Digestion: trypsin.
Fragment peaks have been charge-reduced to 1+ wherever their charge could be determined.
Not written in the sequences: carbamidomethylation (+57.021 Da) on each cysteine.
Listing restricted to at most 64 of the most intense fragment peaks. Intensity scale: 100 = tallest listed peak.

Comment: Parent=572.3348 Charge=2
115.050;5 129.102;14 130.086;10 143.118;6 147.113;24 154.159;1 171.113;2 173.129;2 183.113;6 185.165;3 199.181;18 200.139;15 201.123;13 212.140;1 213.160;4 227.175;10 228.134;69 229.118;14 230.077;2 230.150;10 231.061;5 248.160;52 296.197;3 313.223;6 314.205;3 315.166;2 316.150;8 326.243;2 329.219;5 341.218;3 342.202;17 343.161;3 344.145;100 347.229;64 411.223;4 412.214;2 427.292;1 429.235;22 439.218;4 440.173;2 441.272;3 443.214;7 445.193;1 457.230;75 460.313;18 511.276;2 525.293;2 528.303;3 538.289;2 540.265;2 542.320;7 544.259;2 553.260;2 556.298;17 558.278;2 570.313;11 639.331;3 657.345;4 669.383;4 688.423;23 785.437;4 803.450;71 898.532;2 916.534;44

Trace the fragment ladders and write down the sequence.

The precursor, m/z 572.3348 with charge state 2+, has neutral mass 1142.655 Da.

For the y series, read from the C-terminus and start from water plus a proton (19.018):
y1 147.113: +128.095 = K
y2 248.160: +101.047 = T
y3 347.229: +99.069 = V
y4 460.313: +113.084 = L/I
y6 688.423: +228.110 = a mass that would fit D + L/I, or E + V, or M + P
y7 803.450: +115.027 = D
y8 916.534: +113.084 = L/I
What is left from the last y ion to MH+: 227.13 = a mass that would fit A + R, or L/I + N, or Q + V

b ladder from the N-terminus, baseline proton = 1.007:
b? 115.050: +114.043 = maybe N, or G + G
b? 228.134: +113.084 = L/I
b? 341.218: +113.084 = L/I

Putting the steps together: <gap 114.043>LLD<gap 228.110>LVTK. This is not a full sequence. Read L as L or I.

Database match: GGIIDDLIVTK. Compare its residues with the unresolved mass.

The gap of 114.043 is GG, calculated 114.043.
The gap of 228.110 is DL, calculated 228.111.
Calculated mass 1142.655 Da; observed 1142.655 Da.

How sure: very high
Interpreted peaks: 115.050: b(2), 129.102: y(1)-H2O, 130.086: y(1)-NH3, 143.118: internal-GI-CO, 147.113: y(1), 171.113: internal-GI, 173.129: internal-VT-CO, 183.113: internal-VT-H2O, 185.165: internal-IV-CO, 199.181: internal-II-CO, 200.139: a(3), 201.123: internal-VT, 213.160: internal-IV, 227.175: internal-II, 228.134: b(3), 229.118: internal-ID, 230.150: y(2)-H2O, 231.061: internal-DD, 248.160: y(2), 296.197: internal-IVT-H2O, 313.223: a(4), 314.205: internal-IVT, 326.243: internal-LIV, 329.219: y(3)-H2O, 341.218: b(4), 342.202: internal-IID, 344.145: internal-IDD, 347.229: y(3), 427.292: internal-LIVT, 441.272: internal-DLIV, 457.230: internal-IIDD, 460.313: y(4), 553.260: b(6)-H2O, 688.423: y(6), 785.437: y(7)-H2O, 803.450: y(7), 898.532: y(8)-H2O, 916.534: y(8)